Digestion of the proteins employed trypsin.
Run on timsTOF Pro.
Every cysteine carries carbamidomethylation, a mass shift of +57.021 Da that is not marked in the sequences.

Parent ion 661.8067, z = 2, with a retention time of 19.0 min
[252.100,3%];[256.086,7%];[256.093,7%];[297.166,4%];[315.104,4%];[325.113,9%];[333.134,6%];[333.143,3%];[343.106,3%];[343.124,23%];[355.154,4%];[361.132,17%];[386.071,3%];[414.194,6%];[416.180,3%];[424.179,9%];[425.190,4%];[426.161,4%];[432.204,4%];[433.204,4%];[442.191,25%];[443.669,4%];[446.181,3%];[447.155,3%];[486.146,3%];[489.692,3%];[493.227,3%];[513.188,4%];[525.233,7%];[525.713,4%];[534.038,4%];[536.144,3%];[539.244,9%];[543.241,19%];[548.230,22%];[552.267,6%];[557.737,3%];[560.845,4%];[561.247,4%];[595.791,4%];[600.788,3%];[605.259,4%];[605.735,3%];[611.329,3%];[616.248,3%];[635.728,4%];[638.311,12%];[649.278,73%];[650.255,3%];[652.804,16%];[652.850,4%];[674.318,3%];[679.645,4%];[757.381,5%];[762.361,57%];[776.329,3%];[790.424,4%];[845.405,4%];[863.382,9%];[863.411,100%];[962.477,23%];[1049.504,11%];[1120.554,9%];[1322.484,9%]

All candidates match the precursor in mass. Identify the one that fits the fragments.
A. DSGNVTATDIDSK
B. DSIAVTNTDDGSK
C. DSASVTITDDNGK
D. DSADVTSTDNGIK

C (DSASVTITDDNGK). Matched b and y ions stand at 1 for A, 1 for B, 11 for C and 2 for D.

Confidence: 0.99
Explained peaks:
b3-H2O 256.09
a4 333.14
b4-H2O 343.12
b4 361.13
y4-NH3 416.18
y8++ 432.20
y4 433.20
b5-H2O 442.19
b6-H2O 543.24
y5 548.23
y11-NH3++ 552.27
b6 561.25
y6 649.28
precursor-H2O++ 652.80
b8-H2O 757.38
y7 762.36
y8-H2O 845.41
y8 863.41
y9 962.48
y10 1049.50
y11 1120.55